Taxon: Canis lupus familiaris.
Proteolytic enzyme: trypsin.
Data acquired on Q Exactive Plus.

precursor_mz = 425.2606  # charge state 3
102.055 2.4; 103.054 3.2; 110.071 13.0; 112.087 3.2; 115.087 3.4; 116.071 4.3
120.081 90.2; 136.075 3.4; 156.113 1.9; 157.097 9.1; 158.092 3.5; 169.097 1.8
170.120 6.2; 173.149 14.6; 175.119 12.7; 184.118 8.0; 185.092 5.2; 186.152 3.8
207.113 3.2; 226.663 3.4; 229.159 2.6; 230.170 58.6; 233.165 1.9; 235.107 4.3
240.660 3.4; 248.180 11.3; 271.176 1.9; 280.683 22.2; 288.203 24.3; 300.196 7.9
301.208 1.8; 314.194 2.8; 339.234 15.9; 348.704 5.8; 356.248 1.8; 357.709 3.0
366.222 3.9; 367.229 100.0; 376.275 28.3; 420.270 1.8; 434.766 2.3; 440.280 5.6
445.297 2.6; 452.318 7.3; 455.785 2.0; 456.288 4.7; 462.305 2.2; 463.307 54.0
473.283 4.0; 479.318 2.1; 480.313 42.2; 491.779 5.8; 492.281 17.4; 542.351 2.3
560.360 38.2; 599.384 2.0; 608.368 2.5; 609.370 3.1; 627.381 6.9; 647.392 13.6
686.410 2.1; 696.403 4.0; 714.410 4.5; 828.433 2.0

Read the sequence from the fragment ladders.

The precursor ion at m/z 425.2606 carries charge 3+, so its neutral mass is 1272.760 Da.

y series, C-terminal end first, starting from the mass of water plus a proton (19.018):
y1 376.275: +357.257 = K(+229.16)
y2 463.307: +87.032 = S
y3 560.360: +97.053 = P
y4 647.392: +87.032 = S
Interval from the last y ion to the full peptide (MH+): 626.38 = residues left unassigned

Start at 1.007 (a proton) and follow the b series from the N-terminus:
b1 367.229: +366.222 = H with the terminal +229.16
b2 480.313: +113.084 = L/I
b3 627.381: +147.068 = F
b4 714.410: +87.029 = S
(MH+ - H2O) less the final b ion: 541.35 = residues left unassigned

It matches [+229.1629]-HIFSPSK[+229.1629], which is 1272.760 Da by calculation. The ladders do not distinguish L from I.

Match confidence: confident, 99%
Matched peaks:
- y1, 376.275
- y2, 463.307
- y3, 560.360
- y3²⁺, 280.683
- y4, 647.392
- b1, 367.229
- b1²⁺, 184.118
- b2, 480.313
- b2²⁺, 240.660
- b3, 627.381
- b3²⁺, 314.194
- b4, 714.410
- b4²⁺, 357.709
- y2-H2O, 445.297
- y3-H2O, 542.351
- b2-H2O, 462.305
- b3-H2O, 609.370
- b4-H2O, 696.403
- b4-H2O²⁺, 348.704
- a1, 339.234
- a2, 452.318
- a3, 599.384
- int(SP-CO), 157.097
- int(SP), 185.092
- int(FS-CO), 207.113
- int(FS), 235.107
- H immonium, 110.071
- F immonium, 120.081
- tag ion, 230.170